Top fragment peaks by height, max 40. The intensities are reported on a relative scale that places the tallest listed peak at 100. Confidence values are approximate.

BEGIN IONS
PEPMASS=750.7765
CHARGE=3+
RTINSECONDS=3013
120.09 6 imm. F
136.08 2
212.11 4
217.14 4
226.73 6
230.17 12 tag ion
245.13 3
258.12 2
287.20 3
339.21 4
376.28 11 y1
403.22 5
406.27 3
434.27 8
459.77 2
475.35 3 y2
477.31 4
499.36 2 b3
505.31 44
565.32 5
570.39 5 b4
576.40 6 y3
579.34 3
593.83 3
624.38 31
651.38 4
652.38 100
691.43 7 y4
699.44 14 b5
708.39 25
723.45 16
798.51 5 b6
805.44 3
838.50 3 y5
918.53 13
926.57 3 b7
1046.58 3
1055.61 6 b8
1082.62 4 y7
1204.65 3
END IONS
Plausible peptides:
1. (tmt)-LGVAEVQELPFFDTVK(tmt) (0.99)
PTMs: a TMT 6/10/11-plex tag on the N-terminus and a TMT 6/10/11-plex tag on K16
Chemical formula: C100[13C]8H170N20[15N]2O29
Calculated mass: 2249.2713 Da
Cleavages seen: 12 of 15
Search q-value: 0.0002
Precursor neutral mass: 2249.308 Da
Stretches of unproven order: L1-V3, P10-F11

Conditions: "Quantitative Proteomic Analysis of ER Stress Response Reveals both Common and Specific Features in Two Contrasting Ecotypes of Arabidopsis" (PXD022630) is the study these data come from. The biological material was derived from Arabidopsis thaliana. Experimental condition: material: whole seedlings. Protease for the digest: trypsin. Instrument = Q Exactive; fragmentation = HCD.